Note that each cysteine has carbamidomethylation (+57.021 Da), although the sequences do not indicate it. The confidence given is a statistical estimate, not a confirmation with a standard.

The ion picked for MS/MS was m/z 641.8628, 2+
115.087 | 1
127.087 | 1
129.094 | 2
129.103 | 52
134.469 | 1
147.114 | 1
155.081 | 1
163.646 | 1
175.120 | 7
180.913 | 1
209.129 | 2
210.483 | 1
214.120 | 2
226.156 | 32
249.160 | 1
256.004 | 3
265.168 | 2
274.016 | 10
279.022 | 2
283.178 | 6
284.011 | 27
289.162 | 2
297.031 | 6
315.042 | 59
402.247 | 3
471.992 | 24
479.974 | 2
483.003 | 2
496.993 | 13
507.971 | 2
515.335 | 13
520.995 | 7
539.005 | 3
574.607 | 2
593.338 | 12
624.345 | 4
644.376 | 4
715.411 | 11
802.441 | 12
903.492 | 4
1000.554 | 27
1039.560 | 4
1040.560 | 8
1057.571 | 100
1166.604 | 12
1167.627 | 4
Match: PKGPTSAELLNR
Assignment confidence: secure
Other contenders: none close
PTMs: none
Chemical formula: C55H95N17O18
Mass error: +5.4 ppm
Intensity explained: 51%
Bond coverage: 11 of 11
Taxon: Homo sapiens
Order not fixed by the main ion series: none
Matched peaks: 127.087 -> internal-GP-CO, 155.081 -> internal-GP, 175.120 -> y1, 209.129 -> b2-NH3, 226.156 -> b2, 265.168 -> b3-H2O, 283.178 -> b3, 289.162 -> y2, 402.247 -> y3, 515.335 -> y4, 593.338 -> y11++, 644.376 -> y5, 715.411 -> y6, 802.441 -> y7, 903.492 -> y8, 1000.554 -> y9, 1039.560 -> y10-H2O, 1040.560 -> y10-NH3, 1057.571 -> y10

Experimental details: Sample source (organism): Homo sapiens. Proteins were proteolysed with trypsin. Spectra were acquired by HCD fragmentation.